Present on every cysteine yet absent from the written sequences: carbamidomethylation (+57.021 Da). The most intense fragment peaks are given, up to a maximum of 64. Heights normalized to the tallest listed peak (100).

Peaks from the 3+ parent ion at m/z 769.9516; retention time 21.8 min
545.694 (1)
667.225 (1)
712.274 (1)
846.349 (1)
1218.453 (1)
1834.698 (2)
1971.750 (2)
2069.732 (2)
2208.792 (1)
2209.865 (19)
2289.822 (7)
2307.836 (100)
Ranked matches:
- THHCS[+79.9663]EEKEDEDY[+79.9663]MPIK (0.75)
- T[+79.9663]HHCSEEKEDEDY[+79.9663]MPIK (0.10)
Taxon: Homo sapiens
Observed mass: 2306.833 Da
Identified fragments for the leading candidate:
| m/z | ion |
|---|---|
| 667.225 | b10 2+ |
| 846.349 | y6 |
| 1834.698 | y14-H3PO4 |
| 1971.750 | y15-H3PO4 |
| 2069.732 | y15 |
| 2307.836 | parent |

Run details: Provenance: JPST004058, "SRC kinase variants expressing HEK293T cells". Sample origin: Homo sapiens. The protease here was trypsin.